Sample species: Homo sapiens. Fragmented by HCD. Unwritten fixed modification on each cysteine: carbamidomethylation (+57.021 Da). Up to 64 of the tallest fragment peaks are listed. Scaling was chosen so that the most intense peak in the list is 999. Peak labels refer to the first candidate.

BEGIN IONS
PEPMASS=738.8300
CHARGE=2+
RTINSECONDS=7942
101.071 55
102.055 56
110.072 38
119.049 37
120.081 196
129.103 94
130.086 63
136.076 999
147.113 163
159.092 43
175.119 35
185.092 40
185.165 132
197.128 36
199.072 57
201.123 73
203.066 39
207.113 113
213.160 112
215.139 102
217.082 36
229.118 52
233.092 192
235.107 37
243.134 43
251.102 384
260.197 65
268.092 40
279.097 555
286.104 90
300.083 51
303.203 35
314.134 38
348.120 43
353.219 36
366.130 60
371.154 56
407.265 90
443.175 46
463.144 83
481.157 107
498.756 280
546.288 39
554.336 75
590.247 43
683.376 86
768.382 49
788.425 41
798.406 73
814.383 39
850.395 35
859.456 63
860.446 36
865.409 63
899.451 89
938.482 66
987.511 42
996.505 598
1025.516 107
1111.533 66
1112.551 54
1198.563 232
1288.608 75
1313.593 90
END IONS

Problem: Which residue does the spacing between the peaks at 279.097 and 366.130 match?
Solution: The peaks are 87.033 apart, matching serine (S) with residue mass 87.032.

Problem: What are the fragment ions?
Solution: 147.11 = y_1 +K; 260.20 = y_2 +L; 407.27 = y_3 +F; 554.34 = y_4 +F; 683.38 = y_5 +E; 798.41 = y_6 +D; 899.45 = y_7 +T; 996.51 = y_8 +P; 498.76 = y_8++; 1111.53 = y_9 +D; 1198.56 = y_10 +S; 1313.59 = y_11 +N[Deamidated]; 279.10 = b_2 +YN[Deamidated]; 366.13 = b_3 +S; 481.16 = b_4 +D; 129.10 = y_1-H2O; 130.09 = y_1-NH3; 348.12 = b_3-H2O; 463.14 = b_4-H2O; 251.10 = a_2; 199.07 = internal-TD-H2O; 203.07 = internal-N[Deamidated]S; 217.08 = internal-TD; 314.13 = internal-DPT; 443.18 = internal-PTDE; 590.25 = internal-PTDEF; 102.06 = immonium E; 120.08 = immonium F; 136.08 = immonium Y

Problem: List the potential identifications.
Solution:
* YN[Deamidated]SDPTDEFFLK - 99%